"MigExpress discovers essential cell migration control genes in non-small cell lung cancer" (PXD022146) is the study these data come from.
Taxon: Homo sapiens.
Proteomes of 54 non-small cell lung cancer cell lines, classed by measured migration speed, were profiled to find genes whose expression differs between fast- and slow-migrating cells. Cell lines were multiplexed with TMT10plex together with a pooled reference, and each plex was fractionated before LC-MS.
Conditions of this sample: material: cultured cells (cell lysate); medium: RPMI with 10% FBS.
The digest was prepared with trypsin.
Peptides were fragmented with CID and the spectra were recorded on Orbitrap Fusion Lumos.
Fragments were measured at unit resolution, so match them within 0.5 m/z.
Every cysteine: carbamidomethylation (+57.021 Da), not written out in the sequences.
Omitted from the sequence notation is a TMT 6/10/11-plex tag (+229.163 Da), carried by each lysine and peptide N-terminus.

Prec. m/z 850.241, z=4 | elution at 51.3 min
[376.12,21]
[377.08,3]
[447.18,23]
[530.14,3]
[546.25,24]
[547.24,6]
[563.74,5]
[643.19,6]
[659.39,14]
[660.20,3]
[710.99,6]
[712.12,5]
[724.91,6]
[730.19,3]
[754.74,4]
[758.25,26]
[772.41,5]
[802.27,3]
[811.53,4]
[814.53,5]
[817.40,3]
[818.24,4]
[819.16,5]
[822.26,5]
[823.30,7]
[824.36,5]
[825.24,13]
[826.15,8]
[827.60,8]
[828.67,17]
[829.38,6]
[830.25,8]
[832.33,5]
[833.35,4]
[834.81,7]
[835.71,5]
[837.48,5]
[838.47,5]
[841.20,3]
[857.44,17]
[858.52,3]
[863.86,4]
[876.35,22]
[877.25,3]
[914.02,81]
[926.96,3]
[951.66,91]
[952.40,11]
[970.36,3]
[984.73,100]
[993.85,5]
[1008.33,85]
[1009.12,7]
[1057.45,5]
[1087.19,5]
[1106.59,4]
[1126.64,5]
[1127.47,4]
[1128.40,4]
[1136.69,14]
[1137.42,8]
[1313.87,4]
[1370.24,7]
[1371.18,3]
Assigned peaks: 376.12 -> y1, 377.08 -> y1 M+1, 447.18 -> y2, 546.25 -> y3, 547.24 -> y3 M+1, 563.74 -> y9 2+, 659.39 -> y4, 660.20 -> y4 M+1, 758.25 -> b18 3+, 772.41 -> y5, 876.35 -> b22 3+, 914.02 -> b23 3+, 951.66 -> b24 3+, 984.73 -> b25 3+, 1008.33 -> b26 3+, 1087.19 -> b17 2+, 1126.64 -> y9, 1136.69 -> b18 2+, 1137.42 -> b8, 1370.24 -> b23 2+
Matches:
1) RAFSEADMERPLQELGLVPSAVLIVAK | 0.99
Modified residues: only the fixed ones | Calculated mass: 3396.9209 Da | Share of listed intensity explained: 69% | Bonds covered: 8 of 26 | Source protein: UBX domain-containing protein 1 (UBXN1, Q04323) | Location: 267-293 | Organism: Homo sapiens | Order not fixed by the main ion series: R1-M8, E9-L17, P19-V22